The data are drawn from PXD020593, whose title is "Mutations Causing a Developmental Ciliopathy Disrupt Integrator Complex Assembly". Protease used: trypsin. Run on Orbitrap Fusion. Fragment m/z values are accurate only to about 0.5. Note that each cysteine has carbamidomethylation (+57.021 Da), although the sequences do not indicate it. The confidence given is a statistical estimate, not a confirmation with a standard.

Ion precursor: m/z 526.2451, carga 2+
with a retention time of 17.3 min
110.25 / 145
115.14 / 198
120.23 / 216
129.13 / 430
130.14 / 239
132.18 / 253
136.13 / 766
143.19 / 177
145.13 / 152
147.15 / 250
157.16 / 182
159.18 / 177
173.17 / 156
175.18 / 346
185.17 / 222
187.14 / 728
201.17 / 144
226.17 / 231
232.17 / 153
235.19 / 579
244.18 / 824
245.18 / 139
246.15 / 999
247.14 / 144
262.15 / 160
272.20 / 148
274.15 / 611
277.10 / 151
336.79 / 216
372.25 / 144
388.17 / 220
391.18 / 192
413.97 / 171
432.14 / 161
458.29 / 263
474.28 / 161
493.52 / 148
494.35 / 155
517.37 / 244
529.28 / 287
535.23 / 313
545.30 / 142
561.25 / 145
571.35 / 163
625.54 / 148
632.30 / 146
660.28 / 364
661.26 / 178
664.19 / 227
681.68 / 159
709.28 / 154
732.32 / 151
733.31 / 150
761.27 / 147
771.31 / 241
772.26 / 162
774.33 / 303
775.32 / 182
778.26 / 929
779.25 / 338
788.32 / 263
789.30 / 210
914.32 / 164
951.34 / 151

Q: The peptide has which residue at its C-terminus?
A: K (lysine).

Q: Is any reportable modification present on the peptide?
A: No modifications to list.

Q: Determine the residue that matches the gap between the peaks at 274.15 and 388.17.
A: Spacing 114.02 -> asparagine (N), residue mass 114.04.

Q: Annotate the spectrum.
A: 147.15 = y1 +K, 244.18 = y2 +P, 391.18 = y3 +F, 535.23 = y5 +SG, 664.19 = y6 +E, 778.26 = y7 +N, 274.15 = b2 +SW, 388.17 = b3 +N, 129.13 = y1-H2O, 226.17 = y2-H2O, 246.15 = a2, 517.37 = precursor-H2O++, 120.23 = imm(F), 159.18 = imm(W), 779.25 = y7 iso1

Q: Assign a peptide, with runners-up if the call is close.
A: SWNESGFPK
Confidence in the match: high, 99%